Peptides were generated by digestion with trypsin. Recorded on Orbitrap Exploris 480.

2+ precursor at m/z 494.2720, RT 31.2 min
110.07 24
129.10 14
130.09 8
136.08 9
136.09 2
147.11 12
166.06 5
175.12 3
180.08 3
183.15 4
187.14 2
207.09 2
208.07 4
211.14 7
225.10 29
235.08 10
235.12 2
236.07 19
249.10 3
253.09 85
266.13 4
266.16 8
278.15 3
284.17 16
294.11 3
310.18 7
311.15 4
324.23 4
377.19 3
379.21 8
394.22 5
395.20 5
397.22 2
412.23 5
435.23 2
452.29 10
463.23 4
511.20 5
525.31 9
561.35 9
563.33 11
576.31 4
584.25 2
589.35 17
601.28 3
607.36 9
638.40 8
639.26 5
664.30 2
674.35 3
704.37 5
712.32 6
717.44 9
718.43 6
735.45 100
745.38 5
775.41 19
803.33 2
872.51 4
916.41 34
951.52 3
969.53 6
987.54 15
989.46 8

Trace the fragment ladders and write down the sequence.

The precursor has m/z 494.2720 and charge 2+, which gives a neutral mass of 986.529 Da.

With water plus a proton (19.018) as the starting point, the y ladder from the C-terminus reads:
y1 147.11: +128.09 = K
y2 284.17: +137.06 = H
y3 412.23: +128.06 = Q
y4 525.31: +113.08 = L/I
y5 638.40: +113.09 = L/I
y6 735.45: +97.05 = P
y7 872.51: +137.06 = H
From: last y ion; to: whole peptide (MH+); difference: 115.03 = D

b ladder from the N-terminus, baseline proton = 1.007:
b2 253.09: +252.08 = tentatively D + H, order unknown
b4 463.23: +210.14 = tentatively L/I + P, order unknown
b5 576.31: +113.08 = L/I
b6 704.37: +128.06 = Q
The whole peptide (MH+ - H2O) lies 265.16 above the last b ion, matching tentatively H + K, order unknown

We match the spectrum to DHPLIQHK, calculated mass 986.530 Da. The ladders do not distinguish L from I.

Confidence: very high, 99%
Fragment assignments:
| m/z | ion |
|---|---|
| 110.07 | H immonium |
| 129.10 | y1-H2O |
| 130.09 | y1-NH3 |
| 147.11 | y1 |
| 183.15 | PL-CO internal |
| 211.14 | PL internal |
| 225.10 | a2 |
| 235.08 | b2-H2O |
| 235.12 | HP internal |
| 253.09 | b2 |
| 266.13 | QH internal |
| 266.16 | y2-H2O |
| 284.17 | y2 |
| 324.23 | PLI internal |
| 379.21 | IQH internal |
| 394.22 | y3-H2O |
| 395.20 | y3-NH3 |
| 412.23 | y3 |
| 435.23 | a4 |
| 452.29 | PLIQ internal |
| 463.23 | b4 |
| 525.31 | y4 |
| 576.31 | b5 |
| 589.35 | PLIQH internal |
| 638.40 | y5 |
| 704.37 | b6 |
| 735.45 | y6 |
| 872.51 | y7 |
| 987.54 | prec |